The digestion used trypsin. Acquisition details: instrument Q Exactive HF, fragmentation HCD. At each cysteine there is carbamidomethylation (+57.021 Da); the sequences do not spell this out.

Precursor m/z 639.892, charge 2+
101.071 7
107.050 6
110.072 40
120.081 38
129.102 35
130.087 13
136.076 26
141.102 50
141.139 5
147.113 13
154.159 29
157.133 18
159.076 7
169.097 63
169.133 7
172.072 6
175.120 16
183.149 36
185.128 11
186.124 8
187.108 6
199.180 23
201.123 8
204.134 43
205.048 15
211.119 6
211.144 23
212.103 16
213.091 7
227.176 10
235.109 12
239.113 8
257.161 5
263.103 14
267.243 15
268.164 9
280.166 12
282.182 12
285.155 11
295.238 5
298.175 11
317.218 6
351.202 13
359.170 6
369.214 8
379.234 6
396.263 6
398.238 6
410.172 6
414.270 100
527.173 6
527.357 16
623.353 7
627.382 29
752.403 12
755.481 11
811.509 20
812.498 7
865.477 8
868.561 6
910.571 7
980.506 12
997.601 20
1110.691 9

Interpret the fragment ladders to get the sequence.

A neutral mass of 1277.769 Da follows from the precursor at m/z 639.892 with charge 2+.

y series, C-terminal residue first, counted from water plus a proton (19.018):
y1 147.113: +128.095 = K
y2 204.134: +57.021 = G
y3 317.218: +113.084 = L/I
y4 414.270: +97.052 = P
y5 527.357: +113.087 = L/I
y 811.509: +284.152 = a gap that fits Q + R (order open)
y 910.571: +99.062 = V
y 997.601: +87.030 = S
y 1110.691: +113.090 = L/I
Subtracting the last y ion from MH+: 168.09 = a gap that fits A + P (order open)

We read the b series from the N-terminus, starting from a proton (1.007):
b2 169.097: +168.090 = a gap that fits A + P (order open)
b3 282.182: +113.085 = L/I
b4 369.214: +87.032 = S

These singly charged ions give only part of the sequence: (168.090 Da)LSV(284.152 Da)LPLGK. Any L could be I.

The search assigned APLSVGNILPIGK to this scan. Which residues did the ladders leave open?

Gap 168.090 -> AP (168.090)
Gap 284.152 -> GNI (284.148)
Total: 1277.771 Da calculated, 1277.769 Da from the precursor.

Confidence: 99%
Interpreted peaks: 129.102 [y1-H2O], 130.087 [y1-NH3], 141.102 [a2], 147.113 [y1], 169.097 [b2], 186.124 [y2-H2O], 187.108 [y2-NH3], 204.134 [y2], 268.164 [int PIG], 280.166 [int PLS-H2O], 282.182 [b3], 285.155 [int GNI], 298.175 [int PLS], 317.218 [y3], 351.202 [b4-H2O], 369.214 [b4], 396.263 [y4-H2O], 398.238 [int GNIL], 414.270 [y4], 527.357 [y5], 811.509 [y8], 910.571 [y9], 997.601 [y10], 1110.691 [y11]